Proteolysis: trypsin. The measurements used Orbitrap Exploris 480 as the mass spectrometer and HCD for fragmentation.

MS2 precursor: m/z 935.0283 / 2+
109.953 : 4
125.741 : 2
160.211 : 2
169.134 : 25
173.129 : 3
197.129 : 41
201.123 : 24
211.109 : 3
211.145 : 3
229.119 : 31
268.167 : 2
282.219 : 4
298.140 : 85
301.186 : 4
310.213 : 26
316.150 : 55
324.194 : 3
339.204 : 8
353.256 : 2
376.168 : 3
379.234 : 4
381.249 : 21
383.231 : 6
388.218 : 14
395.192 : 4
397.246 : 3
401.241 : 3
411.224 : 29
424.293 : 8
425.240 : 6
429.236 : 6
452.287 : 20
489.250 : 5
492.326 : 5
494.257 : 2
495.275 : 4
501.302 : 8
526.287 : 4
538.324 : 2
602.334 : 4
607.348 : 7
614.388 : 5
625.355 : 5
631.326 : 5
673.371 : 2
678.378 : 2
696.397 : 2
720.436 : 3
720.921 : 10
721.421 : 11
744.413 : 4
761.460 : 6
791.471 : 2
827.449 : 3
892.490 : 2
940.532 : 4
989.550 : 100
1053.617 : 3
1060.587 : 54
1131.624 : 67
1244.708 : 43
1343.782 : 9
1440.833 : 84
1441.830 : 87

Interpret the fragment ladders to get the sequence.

Precursor: m/z 935.0283; charge: 2+; neutral mass: 1868.042 Da.

y-ion ladder, read starting at the C-terminus, from H2O plus a proton (19.018):
y(n) 301.186: +282.168 = unidentified residues
y(n) 388.218: +87.032 = S
y(n) 501.302: +113.084 = L/I
y(n) 614.388: +113.086 = L/I
y(n) 761.460: +147.072 = F
y(n) 892.490: +131.030 = M
y(n) 989.550: +97.060 = P
y(n) 1060.587: +71.037 = A
y(n) 1131.624: +71.037 = A
y(n) 1244.708: +113.084 = L/I
y(n) 1343.782: +99.074 = V
y(n) 1440.833: +97.051 = P
Between the last y ion and the whole peptide (MH+): 428.22 = unidentified residues

b ladder, starting at 1.007 for a proton, read from the N-terminus:
b2 229.119: +228.112 = a gap consistent with D + L/I, or E + V, or M + P
b3 316.150: +87.031 = S
b4 429.236: +113.086 = L/I
b5 526.287: +97.051 = P
b6 625.355: +99.068 = V

Result: {228.112}SLPVLAAPMFLLS{282.168}, incomplete where a mass is shown. L = Leu or Ile.

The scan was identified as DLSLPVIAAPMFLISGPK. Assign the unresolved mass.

DL weighs 228.111, for the gap of 228.112.
GPK weighs 282.169, for the gap of 282.168.
Whole peptide: calculated 1868.048 Da, measured 1868.042.

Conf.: high
Peak assignments: 169.13 is internal PV-CO | 197.13 is internal PV | 201.12 is a2 | 211.11 is b2-H2O | 211.15 is internal LP | 229.12 is b2 | 298.14 is b3-H2O | 301.19 is y3 | 310.21 is internal LPV | 316.15 is b3 | 376.17 is internal PMF | 381.25 is internal PVIA | 388.22 is y4 | 397.25 is internal SLPV | 401.24 is a4 | 411.22 is b4-H2O | 429.24 is b4 | 452.29 is internal PVIAA | 489.25 is internal PMFL | 495.28 is y9++ | 501.30 is y5 | 526.29 is b5 | 602.33 is internal PMFLI | 607.35 is b6-H2O | 614.39 is y6 | 625.36 is b6 | 720.44 is b7-H2O | 720.92 is y14++ | 721.42 is y14++ 13C | 761.46 is y7 | 791.47 is b8-H2O | 892.49 is y8 | 989.55 is y9 | 1060.59 is y10 | 1131.62 is y11 | 1244.71 is y12 | 1343.78 is y13 | 1440.83 is y14 | 1441.83 is y14 13C